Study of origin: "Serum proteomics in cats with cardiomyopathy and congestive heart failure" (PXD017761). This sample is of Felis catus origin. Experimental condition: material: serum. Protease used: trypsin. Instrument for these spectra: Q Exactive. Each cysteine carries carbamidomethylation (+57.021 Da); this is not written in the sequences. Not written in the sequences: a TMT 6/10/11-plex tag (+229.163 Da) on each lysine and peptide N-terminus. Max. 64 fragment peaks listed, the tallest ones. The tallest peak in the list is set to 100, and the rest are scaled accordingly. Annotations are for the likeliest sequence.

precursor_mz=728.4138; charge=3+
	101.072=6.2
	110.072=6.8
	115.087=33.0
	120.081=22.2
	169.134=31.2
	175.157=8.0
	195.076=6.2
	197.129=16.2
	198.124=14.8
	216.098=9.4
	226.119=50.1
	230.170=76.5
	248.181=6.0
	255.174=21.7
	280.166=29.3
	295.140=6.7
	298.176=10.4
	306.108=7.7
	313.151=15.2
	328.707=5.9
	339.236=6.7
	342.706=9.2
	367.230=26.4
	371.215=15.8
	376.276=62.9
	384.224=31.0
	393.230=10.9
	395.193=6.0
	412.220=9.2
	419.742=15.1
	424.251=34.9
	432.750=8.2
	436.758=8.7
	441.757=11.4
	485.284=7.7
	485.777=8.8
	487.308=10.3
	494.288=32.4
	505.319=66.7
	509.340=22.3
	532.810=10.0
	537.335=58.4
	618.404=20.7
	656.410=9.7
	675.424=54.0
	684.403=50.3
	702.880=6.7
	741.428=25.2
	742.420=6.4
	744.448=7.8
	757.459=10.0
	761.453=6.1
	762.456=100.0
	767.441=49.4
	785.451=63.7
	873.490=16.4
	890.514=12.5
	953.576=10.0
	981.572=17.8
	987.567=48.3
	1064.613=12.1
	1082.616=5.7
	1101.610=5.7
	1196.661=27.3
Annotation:
376.276,y1
505.319,y2
618.404,y3
675.424,y4
762.456,y5
890.514,y6
987.567,y7
494.288,y7^2+
1101.610,y8
367.230,b1
424.251,b2
537.335,b3
684.403,b4
342.706,b4^2+
785.451,b5
393.230,b5^2+
441.757,b6^2+
981.572,b7
1082.616,b8
1196.661,b9
487.308,y2-18
744.448,y5-18
873.490,y6-17
436.758,y6-18^2+
485.284,y7-18^2+
485.777,y7-17^2+
767.441,b5-18
384.224,b5-18^2+
432.750,b6-18^2+
1064.613,b8-18
532.810,b8-18^2+
702.880,b11-17^2+
339.236,a1
509.340,a3
656.410,a4
757.459,a5
953.576,a7
169.134,int PV-28
197.129,int PV
198.124,int PQ-28
216.098,int TN
226.119,int PQ
280.166,int TPV-18
295.140,int TNP-18
298.176,int TPV
313.151,int TNP
412.220,int PVTN
101.072,immonium Q
110.072,immonium H
120.081,immonium F
230.170,intact tag
Candidate peptides:
#1 HGIFTPVTNPQSGLEK (very strong)
Modifications: only the fixed ones
Molecular formula: C93[13C]8H161N23[15N]2O28
Calculated monoisotopic mass: 2182.2152 Da
Protein: Plasminogen (PLG, A0ABI7ZLQ3)
Residues: 515-530
Species: Felis catus
Order not shown by the fragments: none